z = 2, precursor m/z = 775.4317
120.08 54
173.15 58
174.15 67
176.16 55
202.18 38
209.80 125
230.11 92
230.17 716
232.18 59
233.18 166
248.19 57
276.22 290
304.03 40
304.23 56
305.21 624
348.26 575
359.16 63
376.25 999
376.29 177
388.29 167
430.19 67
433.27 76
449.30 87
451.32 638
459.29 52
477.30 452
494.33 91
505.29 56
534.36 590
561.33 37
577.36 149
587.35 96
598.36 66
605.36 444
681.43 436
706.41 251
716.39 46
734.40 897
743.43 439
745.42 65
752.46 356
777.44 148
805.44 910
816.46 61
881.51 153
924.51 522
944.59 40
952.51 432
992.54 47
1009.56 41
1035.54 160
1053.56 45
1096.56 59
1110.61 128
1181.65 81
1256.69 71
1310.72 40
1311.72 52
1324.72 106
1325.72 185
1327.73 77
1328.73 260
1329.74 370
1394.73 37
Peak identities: 120.08 -> immonium F | 230.11 -> internal-TQ | 305.21 -> cleaved tag | 348.26 -> a1 | 359.16 -> internal-TQE | 376.25 -> b1 | 430.19 -> internal-TQEA | 449.30 -> a2 | 451.32 -> y1 | 459.29 -> b2-H2O | 477.30 -> b2 | 534.36 -> y2-CH4SO | 577.36 -> a3 | 587.35 -> b3-H2O | 598.36 -> y2 | 605.36 -> b3 | 681.43 -> y3-CH4SO | 706.41 -> a4 | 716.39 -> b4-H2O | 734.40 -> b4 | 743.43 -> precursor-CH4SO++ | 745.42 -> y3 | 752.46 -> y4-CH4SO | 777.44 -> a5 | 805.44 -> b5 | 816.46 -> y4 | 881.51 -> y5-CH4SO | 924.51 -> a6 | 952.51 -> b6 | 1009.56 -> y6-CH4SO | 1035.54 -> b7-CH4SO | 1110.61 -> y7-CH4SO
Likeliest peptide: [TMTpro]-ATQEAFM[Oxidation]K[TMTpro]
P(correct): 0.99
Modifications: a TMTpro tag on the N-terminus, oxidation on M7 and a TMTpro tag on K8; Matched intensity: 73%; Backbone bonds with an ion: 7 of 7; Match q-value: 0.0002

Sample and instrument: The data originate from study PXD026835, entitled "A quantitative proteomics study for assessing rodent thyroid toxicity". Biological source: Rattus norvegicus. The sample: strain: Wistar (RjHan:WI), male; material: liver; fraction: 1. Proteolysis was carried out with trypsin. The peptide ions were fragmented by HCD; the mass spectrometer was Q Exactive HF.